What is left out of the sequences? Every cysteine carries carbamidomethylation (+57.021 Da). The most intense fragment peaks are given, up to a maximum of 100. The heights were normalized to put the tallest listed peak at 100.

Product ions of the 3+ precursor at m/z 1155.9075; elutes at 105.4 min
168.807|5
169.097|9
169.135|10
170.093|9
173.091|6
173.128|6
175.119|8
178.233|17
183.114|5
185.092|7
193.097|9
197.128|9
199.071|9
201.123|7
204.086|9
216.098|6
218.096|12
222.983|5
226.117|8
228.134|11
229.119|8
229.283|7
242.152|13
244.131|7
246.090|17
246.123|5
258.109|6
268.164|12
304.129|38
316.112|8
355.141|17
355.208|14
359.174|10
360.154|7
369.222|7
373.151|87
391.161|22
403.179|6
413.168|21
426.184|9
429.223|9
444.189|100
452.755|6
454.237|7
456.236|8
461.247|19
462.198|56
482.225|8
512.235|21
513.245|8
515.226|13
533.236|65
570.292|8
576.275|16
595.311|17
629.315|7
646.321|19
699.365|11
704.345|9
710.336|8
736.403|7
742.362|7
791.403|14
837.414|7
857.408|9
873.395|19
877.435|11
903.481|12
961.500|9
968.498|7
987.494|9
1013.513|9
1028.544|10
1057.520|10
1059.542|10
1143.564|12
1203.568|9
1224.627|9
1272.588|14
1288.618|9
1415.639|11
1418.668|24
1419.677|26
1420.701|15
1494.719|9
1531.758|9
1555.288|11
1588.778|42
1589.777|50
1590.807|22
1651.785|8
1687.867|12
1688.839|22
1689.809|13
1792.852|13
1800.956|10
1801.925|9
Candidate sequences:
1. [+27.9949]-FQSAAIGALQEASEAYLVGLFEDTNLCAIHAK, 40%
Peak identities: 201.123 = y2-NH3, 242.152 = internal AIG, 304.129 = b2, 355.208 = y3, 373.151 = b3-H2O, 391.161 = b3, 444.189 = b4-H2O, 462.198 = b4, 515.226 = b5-H2O, 533.236 = b5, 646.321 = b6, 699.365 = y6, 1418.668 = y12, 1419.677 = y12 13C, 1531.758 = y13, 1588.778 = y14, 1589.777 = y14 13C, 1651.785 = b31-NH3 2+, 1687.867 = y15, 1800.956 = y16

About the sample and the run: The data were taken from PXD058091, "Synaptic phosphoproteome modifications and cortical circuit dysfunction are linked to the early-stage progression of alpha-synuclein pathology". Source species: Mus musculus. Sample conditions: strain: C57; material: sensorimotor cortex homogenate; treatment: monomeric alpha-synuclein (control); time: 3 months post-injection; extract: phosphopeptide enrichment (PolyMAC). The proteins had been digested by trypsin. Instrument = Orbitrap Fusion Lumos; fragmentation = HCD.